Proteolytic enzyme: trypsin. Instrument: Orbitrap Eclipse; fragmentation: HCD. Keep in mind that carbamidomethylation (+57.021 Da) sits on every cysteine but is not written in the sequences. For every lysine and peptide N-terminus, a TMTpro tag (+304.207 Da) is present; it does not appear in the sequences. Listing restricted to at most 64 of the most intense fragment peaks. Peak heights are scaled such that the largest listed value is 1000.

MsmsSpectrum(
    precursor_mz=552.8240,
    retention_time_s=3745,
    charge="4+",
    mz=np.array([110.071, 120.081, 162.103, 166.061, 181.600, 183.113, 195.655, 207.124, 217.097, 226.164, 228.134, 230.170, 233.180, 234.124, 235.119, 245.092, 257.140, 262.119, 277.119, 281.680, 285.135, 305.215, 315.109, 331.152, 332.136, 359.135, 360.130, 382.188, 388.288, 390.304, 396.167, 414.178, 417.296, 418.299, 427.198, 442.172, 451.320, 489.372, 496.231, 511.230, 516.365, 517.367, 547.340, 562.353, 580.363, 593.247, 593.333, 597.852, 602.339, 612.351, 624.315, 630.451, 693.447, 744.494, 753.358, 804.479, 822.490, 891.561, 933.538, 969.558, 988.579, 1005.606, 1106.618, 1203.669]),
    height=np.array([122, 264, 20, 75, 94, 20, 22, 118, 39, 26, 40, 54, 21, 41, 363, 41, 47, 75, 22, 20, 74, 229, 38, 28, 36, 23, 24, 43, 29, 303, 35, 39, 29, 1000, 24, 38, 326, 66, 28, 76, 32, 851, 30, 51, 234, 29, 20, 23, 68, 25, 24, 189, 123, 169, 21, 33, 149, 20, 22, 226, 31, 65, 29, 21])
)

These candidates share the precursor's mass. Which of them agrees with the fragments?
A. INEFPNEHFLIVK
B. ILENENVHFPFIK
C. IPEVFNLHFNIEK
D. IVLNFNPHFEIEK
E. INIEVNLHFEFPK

Chosen: D (IVLNFNPHFEIEK). b and y ions that find a matching peak: 3 for A, 3 for B, 5 for C, 15 for D and 3 for E.

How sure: 0.99
Peak annotations: 418.299 b1+, 517.367 b2+, 235.119 PH internal, 451.320 y1+, 390.304 a1+, 120.081 imm(F), 580.363 y2+, 305.215 intact tag, 969.558 y5+, 630.451 b3+, 744.494 b4+, 822.490 y4+, 693.447 y3+, 110.071 imm(H), 207.124 PH-CO internal, 511.230 PHFE internal, 262.119 NF internal, 285.135 HF internal, 602.339 y7++, 489.372 a2+, 1005.606 b6+, 562.353 y2-H2O+, 257.140 HF-CO internal, 382.188 PHF internal, 234.124 NF-CO internal, 228.134 LN internal, 414.178 HFE internal, 396.167 HFE-H2O internal, 804.479 y4-H2O+, 988.579 b6-NH3+, 1106.618 y6+, 496.231 FNPH internal, 226.164 y1++, 624.315 PHFEI internal, 277.119 FE internal, 753.358 PHFEIE internal, 1203.669 y7+, 593.333 y7-H2O++, 281.680 y2-H2O++, 891.561 b5+